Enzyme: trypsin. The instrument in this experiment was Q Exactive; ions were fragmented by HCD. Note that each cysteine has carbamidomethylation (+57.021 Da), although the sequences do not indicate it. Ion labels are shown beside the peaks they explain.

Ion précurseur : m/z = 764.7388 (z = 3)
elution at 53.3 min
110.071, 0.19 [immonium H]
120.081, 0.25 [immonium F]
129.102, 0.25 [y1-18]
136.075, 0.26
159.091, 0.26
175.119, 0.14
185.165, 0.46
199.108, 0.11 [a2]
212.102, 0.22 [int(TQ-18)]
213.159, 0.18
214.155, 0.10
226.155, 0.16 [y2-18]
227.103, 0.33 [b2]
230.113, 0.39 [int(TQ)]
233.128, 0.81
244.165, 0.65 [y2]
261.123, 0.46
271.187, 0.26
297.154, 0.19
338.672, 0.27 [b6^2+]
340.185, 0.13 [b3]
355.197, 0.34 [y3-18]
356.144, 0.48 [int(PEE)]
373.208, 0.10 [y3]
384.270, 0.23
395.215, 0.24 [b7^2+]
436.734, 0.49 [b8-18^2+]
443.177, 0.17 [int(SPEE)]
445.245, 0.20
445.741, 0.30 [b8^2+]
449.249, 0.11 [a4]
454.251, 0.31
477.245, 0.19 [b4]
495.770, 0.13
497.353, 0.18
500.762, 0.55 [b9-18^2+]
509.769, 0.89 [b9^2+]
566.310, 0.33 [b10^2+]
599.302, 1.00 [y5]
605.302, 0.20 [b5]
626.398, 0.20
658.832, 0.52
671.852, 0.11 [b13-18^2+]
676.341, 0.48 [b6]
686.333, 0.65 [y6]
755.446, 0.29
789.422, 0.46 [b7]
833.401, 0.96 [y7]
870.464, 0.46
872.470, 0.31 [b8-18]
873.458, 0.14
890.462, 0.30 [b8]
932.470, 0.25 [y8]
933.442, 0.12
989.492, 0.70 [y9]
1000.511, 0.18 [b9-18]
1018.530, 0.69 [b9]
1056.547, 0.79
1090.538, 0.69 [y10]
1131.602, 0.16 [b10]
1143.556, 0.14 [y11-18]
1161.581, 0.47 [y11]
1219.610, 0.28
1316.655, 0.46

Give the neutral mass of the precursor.
Applying (m/z − 1.00728) × 3 yields 2291.195 Da.

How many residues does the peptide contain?
A total of 21 residues.

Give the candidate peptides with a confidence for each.
PELHQALTQIATGVFSPEEPK
Match probability: 0.99
Could also be: none

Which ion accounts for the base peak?
m/z 599.302 is identified as y5, representing the last 5 residues (PEEPK), charge 1+.

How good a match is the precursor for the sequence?
m/z (calc) = 764.7339; error = +6.5 ppm.